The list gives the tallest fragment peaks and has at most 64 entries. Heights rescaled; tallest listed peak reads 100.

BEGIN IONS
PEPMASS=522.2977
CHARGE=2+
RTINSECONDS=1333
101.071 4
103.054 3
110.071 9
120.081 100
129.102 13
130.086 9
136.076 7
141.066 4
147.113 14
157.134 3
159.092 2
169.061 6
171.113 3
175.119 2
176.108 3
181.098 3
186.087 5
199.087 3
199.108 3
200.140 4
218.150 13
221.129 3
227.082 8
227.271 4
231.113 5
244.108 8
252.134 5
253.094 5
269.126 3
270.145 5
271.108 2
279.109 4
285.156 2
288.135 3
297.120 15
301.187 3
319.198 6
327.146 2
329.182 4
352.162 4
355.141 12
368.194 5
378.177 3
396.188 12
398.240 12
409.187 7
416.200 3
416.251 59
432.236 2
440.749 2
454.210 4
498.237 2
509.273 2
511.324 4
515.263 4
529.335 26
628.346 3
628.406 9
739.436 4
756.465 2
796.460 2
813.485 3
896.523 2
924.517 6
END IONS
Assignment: FT[Dehydrated]GQVLPTAK
P(correct): 90%
Mods: dehydration on T2
Elemental formula: C49H78N12O13
Calculated mass: 1042.5811 Da
Mass error: -0.3 ppm
Intensity explained: 69%
Bond coverage: 9 of 9
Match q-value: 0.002
Residues the ladder does not order: none
Interpreted peaks: {"120.081": "imm(F)", "416.251": "y4", "529.335": "y5", "147.113": "y1", "129.102": "y1-H2O", "218.150": "y2", "398.240": "y4-H2O", "130.086": "y1-NH3", "628.406": "y6", "319.198": "y3", "231.113": "b2", "270.145": "int PTA", "252.134": "int PTA-H2O", "186.087": "int GQ", "368.194": "int T[Dehydrated]GQV", "511.324": "y5-H2O", "739.436": "y7-NH3", "200.140": "y2-H2O", "515.263": "b5", "141.066": "int T[Dehydrated]G", "101.071": "imm(Q)", "628.346": "b6", "288.135": "b3", "181.098": "int PT-H2O", "813.485": "y8", "301.187": "y3-H2O", "199.108": "int PT", "269.126": "int T[Dehydrated]GQ", "171.113": "int PT-CO", "756.465": "y7", "285.156": "int GQV", "498.237": "b5-NH3", "896.523": "y9", "796.460": "y8-NH3"}

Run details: Proteins were subjected to digestion with trypsin. Fragmentation used: HCD.